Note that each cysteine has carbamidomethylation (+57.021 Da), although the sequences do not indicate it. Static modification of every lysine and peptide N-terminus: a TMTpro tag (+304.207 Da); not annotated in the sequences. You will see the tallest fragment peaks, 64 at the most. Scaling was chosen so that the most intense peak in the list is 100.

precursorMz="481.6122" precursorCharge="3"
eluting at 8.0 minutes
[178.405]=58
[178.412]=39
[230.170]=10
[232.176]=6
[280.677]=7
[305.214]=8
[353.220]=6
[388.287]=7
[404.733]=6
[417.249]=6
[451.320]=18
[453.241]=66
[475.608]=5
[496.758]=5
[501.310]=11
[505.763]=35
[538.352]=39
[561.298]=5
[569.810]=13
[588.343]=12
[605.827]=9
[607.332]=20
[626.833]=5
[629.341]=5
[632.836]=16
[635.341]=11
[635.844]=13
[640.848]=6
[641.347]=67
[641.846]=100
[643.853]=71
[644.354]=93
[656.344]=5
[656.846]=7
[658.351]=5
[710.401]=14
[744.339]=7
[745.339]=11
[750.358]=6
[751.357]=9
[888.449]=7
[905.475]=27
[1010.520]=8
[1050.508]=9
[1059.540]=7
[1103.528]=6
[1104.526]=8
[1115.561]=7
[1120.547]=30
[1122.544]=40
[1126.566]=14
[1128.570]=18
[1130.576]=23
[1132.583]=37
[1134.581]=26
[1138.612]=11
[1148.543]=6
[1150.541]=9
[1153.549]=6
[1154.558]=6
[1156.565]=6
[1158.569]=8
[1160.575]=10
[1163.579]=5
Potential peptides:
* RGSQGDSK (fairly high)
PTMs: only the fixed ones; Molecular formula: C47[13C]14H105N15[15N]4O20; Theoretical neutral mass: 1441.8134 Da; Precursor error: +0.9 ppm; Matched intensity: 18%; Backbone bonds with an ion: 3 of 7; Protein: PDZ and LIM domain protein 5 (PDLIM5, Q96HC4); Taxon: Homo sapiens
Identified fragments:
mz,ion
305.214,intact tag
451.320,y_1
453.241,b_6++
475.608,parent-H2O+++
496.758,b_7++
501.310,b_2-NH3
538.352,y_2
588.343,b_3-NH3
710.401,y_4
888.449,b_6-NH3
905.475,b_6

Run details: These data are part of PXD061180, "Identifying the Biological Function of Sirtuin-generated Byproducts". The sample originates from Homo sapiens. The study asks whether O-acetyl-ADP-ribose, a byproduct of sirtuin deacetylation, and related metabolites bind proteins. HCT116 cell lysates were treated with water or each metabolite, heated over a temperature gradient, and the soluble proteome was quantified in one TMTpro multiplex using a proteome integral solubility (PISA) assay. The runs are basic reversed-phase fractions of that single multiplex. Sample conditions: strain: HCT116; material: cell lysate; extract: soluble fraction after 48-58 °C heat gradient; multiplexed treatments: water control, O-acetyl-ADP-ribose, ADP-ribose, nicotinamide, NAD, AMP (1 mM each). Protein cleavage by trypsin. Recorded with HCD fragmentation (instrument: Orbitrap Fusion Lumos).